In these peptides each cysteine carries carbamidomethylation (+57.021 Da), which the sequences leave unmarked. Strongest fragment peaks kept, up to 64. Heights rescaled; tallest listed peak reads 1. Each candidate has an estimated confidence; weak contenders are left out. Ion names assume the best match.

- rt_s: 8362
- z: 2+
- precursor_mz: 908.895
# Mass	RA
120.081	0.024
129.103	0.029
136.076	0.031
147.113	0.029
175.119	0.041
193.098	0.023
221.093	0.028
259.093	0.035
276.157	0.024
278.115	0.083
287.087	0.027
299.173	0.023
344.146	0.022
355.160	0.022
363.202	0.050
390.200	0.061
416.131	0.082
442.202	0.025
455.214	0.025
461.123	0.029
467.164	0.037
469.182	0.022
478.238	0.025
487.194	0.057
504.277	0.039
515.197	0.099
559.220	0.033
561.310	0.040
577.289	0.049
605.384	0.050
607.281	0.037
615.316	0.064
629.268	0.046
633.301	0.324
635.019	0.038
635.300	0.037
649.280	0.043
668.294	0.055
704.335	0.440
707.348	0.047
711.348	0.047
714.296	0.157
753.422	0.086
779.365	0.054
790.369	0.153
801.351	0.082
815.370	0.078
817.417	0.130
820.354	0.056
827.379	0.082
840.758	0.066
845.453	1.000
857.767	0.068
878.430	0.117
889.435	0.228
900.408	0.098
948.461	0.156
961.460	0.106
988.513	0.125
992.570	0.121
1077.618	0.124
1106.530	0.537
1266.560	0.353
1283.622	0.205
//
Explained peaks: 147.113 y1 +K, 276.157 y2 +E, 390.200 y3 +N, 633.301 y5 +GW, 704.335 y6 +A, 817.417 y7 +I, 948.461 y8 +M, 1106.530 y10 +GT, 1266.560 y11 +C, 221.093 b2 +GY, 278.115 b3 +G, 129.103 y1-18, 193.098 a2, 487.194 internal GWNE, 136.076 immonium Y
Match: GYGLCCGTMIAGWNEK
Assignment confidence: high
Modified residues: only the fixed ones; Theoretical neutral mass: 1815.7742 Da; Explained intensity: 35%; Bonds covered: 11 of 15; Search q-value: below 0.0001; Protein: Proteasome subunit beta (BN1205_070920, B9PQJ5); Location: 188-203; Taxon: Toxoplasma gondii; Observed mass: 1815.775 Da; Order not fixed by the main ion series: G1-Y2, L4-C5, G7-T8, G12-W13

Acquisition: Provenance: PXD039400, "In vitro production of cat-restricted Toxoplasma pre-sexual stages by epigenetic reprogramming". The study's record names Homo sapiens and Toxoplasma gondii RH. The sample: strain: RH AP2XII-1 mAID / AP2XI-2 mAID; material: infected human foreskin fibroblast cells; genotype: AP2XII-1 and AP2XI-2 conditional double knockdown (auxin-inducible degron); treatment: indole-3-acetic acid (AP2 depletion); time: 48 h; medium: DMEM with 10% fetal bovine serum. Digestion protease: trypsin. The mass spectrometer was Q Exactive HF.